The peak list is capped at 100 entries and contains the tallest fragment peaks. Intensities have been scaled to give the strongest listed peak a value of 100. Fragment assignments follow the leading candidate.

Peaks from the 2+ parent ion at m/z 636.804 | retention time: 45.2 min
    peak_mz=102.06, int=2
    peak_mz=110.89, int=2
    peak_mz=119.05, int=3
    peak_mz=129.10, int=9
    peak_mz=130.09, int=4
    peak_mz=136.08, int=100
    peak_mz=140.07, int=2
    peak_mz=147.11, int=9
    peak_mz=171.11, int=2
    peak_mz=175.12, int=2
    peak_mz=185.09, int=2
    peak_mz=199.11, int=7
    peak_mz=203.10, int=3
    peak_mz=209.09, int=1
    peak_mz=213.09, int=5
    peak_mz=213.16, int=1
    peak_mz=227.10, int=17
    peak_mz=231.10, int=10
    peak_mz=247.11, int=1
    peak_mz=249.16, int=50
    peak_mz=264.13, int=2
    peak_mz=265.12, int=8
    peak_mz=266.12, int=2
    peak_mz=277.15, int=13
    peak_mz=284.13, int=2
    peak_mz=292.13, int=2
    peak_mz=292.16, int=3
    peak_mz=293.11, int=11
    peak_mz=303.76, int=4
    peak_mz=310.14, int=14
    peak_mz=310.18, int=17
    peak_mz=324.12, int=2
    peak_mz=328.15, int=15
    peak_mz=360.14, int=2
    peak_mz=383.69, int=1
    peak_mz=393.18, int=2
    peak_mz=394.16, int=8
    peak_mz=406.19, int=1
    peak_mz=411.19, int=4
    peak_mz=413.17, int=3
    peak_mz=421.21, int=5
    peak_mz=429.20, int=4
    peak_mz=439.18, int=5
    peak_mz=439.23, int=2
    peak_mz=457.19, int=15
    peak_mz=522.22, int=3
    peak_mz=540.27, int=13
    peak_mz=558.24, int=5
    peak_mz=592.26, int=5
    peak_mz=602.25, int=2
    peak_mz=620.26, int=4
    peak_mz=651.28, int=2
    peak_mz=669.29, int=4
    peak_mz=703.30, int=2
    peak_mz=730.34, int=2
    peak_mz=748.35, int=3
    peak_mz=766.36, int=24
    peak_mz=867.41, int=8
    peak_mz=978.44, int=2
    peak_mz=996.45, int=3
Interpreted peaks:
147.11	y1
310.18	y2
540.27	y4
766.36	y6
383.69	y6++
867.41	y7
996.45	y8
277.15	b2
406.19	b3
129.10	y1-H2O
130.09	y1-NH3
292.16	y2-H2O
421.21	y3-H2O
748.35	y6-H2O
978.44	y8-H2O
249.16	a2
171.11	internal-TP-CO
199.11	internal-TP
203.10	internal-ET-CO
213.09	internal-ET-H2O
227.10	internal-PE
231.10	internal-ET
265.12	internal-YE-CO
293.11	internal-YE
310.14	internal-ETP-H2O
328.15	internal-ETP
360.14	internal-ETE
394.16	internal-YET
429.20	internal-TPET
457.19	internal-ETPE
620.26	internal-PETEY
102.06	imm. E
136.08	imm. Y
Potential peptides: {"IYETPETEYK": "confident"}
PTMs: none; Theoretical neutral mass: 1271.5921 Da; Intensity explained: 85%; Bonds covered: 6 of 9; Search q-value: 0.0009; Order taken from the database: I1-Y2, P5-E6, T7-E8

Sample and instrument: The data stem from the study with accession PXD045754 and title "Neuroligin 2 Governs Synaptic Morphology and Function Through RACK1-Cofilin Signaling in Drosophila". Derived from Drosophila melanogaster. Conditions of this sample: extract: affinity pull-down. The protease used was trypsin. Fragmentation: HCD; instrument: Q Exactive.